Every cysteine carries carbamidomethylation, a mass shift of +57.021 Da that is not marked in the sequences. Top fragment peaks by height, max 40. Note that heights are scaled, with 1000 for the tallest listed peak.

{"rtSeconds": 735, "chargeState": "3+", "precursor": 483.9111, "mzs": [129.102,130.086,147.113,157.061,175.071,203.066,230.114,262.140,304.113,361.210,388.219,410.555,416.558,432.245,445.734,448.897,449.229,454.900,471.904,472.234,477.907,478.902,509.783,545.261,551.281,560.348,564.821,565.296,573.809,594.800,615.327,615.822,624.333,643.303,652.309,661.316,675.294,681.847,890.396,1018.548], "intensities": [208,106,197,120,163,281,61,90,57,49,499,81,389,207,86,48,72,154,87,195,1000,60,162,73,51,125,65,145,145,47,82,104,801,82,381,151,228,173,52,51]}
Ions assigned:
129.102: y1-H2O
130.086: y1-NH3
147.113: y1
175.071: a2
203.066: b2
230.114: internal-TQ
262.140: y2
304.113: b3
361.210: y3
388.219: y7++
416.558: y11+++
432.245: y4
445.734: y8++
454.900: y12+++
477.907: parent-H2O+++
509.783: y9++
545.261: b10++
565.296: y10-NH3++
573.809: y10++
594.800: b11++
615.327: y11-H2O++
615.822: y11-NH3++
624.333: y11++
643.303: b12-H2O++
652.309: b12++
675.294: b6
681.847: y12++
1018.548: y9
What it could be:
* SDTQKDSQKAVDK, very high
Modifications: none | Calculated mass: 1448.7107 Da | Bond coverage: 10 of 12 | Precursor neutral mass: 1448.711 Da

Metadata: Note that fragmentation was by HCD. These are synthetic peptides, not a digest.